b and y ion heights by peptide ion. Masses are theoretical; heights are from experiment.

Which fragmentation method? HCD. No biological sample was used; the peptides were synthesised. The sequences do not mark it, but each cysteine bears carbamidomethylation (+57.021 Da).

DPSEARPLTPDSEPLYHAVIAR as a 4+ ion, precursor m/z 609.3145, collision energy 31
175.12	15	y1
213.09	52	b2
246.16	4	y2
300.12	25	b3
328.65	5	b6²⁺
333.71	33	y6²⁺
347.21	2	y9³⁺
359.24	11	y3
377.18	4	b7²⁺
415.24	18	y7²⁺
429.16	22	b4
433.72	5	b8²⁺
458.31	24	y4
471.78	3	y8²⁺
484.25	14	b9²⁺
489.92	57	y13³⁺
500.20	2	b5
520.31	100	y9²⁺
529.35	58	y5
584.83	2	y10²⁺
628.34	22	y11²⁺
645.69	3	y17³⁺
656.30	5	b6
666.40	55	y6
669.37	33	y18³⁺
685.86	20	y12²⁺
712.38	20	y19³⁺
734.38	55	y13²⁺
741.39	54	y20³⁺
773.74	3	y21³⁺
784.91	6	y14²⁺
803.39	2	b15²⁺
829.47	32	y7
866.44	9	b8
889.98	2	y16²⁺
942.55	6	y8
967.48	30	b9
1039.60	43	y9
1168.65	3	y10

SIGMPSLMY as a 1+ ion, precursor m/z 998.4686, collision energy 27
201.12	2	b2
258.14	17	b3
313.12	2	y2
389.19	7	b4
426.21	3	y3
486.24	9	b5
573.27	6	b6
610.29	100	y5
686.35	10	b7
798.35	4	y7
817.39	7	b8

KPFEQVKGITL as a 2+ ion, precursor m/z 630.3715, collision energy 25
132.10	5	y1
226.15	33	b2
233.15	81	y2
346.23	2	y3
373.22	8	b3
403.26	6	y4
429.25	4	b7²⁺
457.76	15	b8²⁺
502.27	10	b4
514.30	100	b9²⁺
531.35	17	y5
564.82	100	b10²⁺
566.32	77	y10²⁺
729.39	38	b6
758.48	11	y7
857.49	38	b7
887.52	12	y8
914.51	10	b8
1027.59	54	b9
1034.59	33	y9
1131.64	44	y10

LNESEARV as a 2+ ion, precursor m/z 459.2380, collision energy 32
118.09	5	y1
228.13	35	b2
274.19	8	y2
345.22	42	y3
357.18	7	b3
474.27	38	y4
561.30	75	y5
573.25	4	b5
690.34	100	y6
804.38	85	y7

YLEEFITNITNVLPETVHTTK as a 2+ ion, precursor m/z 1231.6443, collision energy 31
147.11	3	y1
277.15	19	b2
349.21	7	y3
406.20	7	b3
486.27	29	y4
535.24	22	b4
585.34	7	y5
682.31	25	b5
686.38	11	y6
795.39	12	b6
815.43	2	y7
896.44	6	b7
912.48	100	y8
1010.48	7	b8
1025.56	47	y9
1093.57	4	y19²⁺
1123.57	11	b9
1124.63	16	y10
1224.61	2	b10
1238.67	19	y11
1339.72	58	y12
1437.73	6	b12
1452.81	15	y13
1550.81	5	b13
1566.85	18	y14
1667.90	34	y15
1780.98	9	y16

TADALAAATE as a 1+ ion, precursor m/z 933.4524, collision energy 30
148.06	4	y1
173.09	27	b2
249.11	22	y2
288.12	57	b3
320.15	5	y3
359.16	100	b4
462.22	6	y5
472.24	56	b5
543.28	66	b6
614.31	61	b7
685.35	19	b8